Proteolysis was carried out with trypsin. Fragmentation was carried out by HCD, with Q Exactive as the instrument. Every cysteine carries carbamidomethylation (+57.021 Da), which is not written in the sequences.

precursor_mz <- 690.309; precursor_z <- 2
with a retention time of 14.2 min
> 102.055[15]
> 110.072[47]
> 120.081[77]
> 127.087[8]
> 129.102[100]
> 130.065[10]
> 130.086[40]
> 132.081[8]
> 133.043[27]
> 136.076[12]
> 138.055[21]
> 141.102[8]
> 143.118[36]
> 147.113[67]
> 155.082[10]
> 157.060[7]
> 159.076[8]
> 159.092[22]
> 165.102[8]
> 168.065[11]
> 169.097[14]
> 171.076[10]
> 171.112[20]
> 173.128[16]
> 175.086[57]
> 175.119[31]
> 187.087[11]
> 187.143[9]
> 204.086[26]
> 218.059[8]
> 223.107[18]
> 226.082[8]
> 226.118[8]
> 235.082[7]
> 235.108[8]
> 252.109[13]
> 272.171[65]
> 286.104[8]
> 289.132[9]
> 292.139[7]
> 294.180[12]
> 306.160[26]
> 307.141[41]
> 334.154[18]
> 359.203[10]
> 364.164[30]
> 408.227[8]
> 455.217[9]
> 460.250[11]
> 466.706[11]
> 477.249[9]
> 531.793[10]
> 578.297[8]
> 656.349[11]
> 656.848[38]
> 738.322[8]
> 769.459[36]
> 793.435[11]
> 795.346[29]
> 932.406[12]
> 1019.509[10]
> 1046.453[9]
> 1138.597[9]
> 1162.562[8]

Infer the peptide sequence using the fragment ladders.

The precursor m/z of 690.309 at charge 2+ translates to a neutral mass of 1378.603 Da.

y series, read from the C-terminus, starting from water plus a proton (19.018):
y1 147.113: +128.095 = K
y2 307.141: +160.028 = C(+57.02)
y3 364.164: +57.023 = G
y4 477.249: +113.085 = L/I
y5 578.297: +101.048 = T
y6 738.322: +160.025 = C(+57.02)
y7 795.346: +57.024 = G
y8 932.406: +137.060 = H
y9 1046.453: +114.047 = N
Going from the last y ion to the whole peptide (MH+): 333.16 = a gap, perhaps F + W

Putting the steps together: [333.16]NHGCTLGCK. This is not a full sequence. Read L as L or I.

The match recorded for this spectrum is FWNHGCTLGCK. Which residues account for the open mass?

The gap of 333.16 is FW, calculated 333.148.
Its calculated mass is 1378.591 Da, and the precursor gives 1378.603.

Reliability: firm
Fragment assignments: 110.072 -> imm H, 120.081 -> imm F, 129.102 -> y1-H2O, 130.086 -> y1-NH3, 133.043 -> imm C(cam), 147.113 -> y1, 159.092 -> imm W, 289.132 -> y2-H2O, 306.160 -> a2, 307.141 -> y2, 334.154 -> b2, 364.164 -> y3, 466.706 -> y8^2, 477.249 -> y4, 578.297 -> y5, 738.322 -> y6, 795.346 -> y7, 932.406 -> y8, 1046.453 -> y9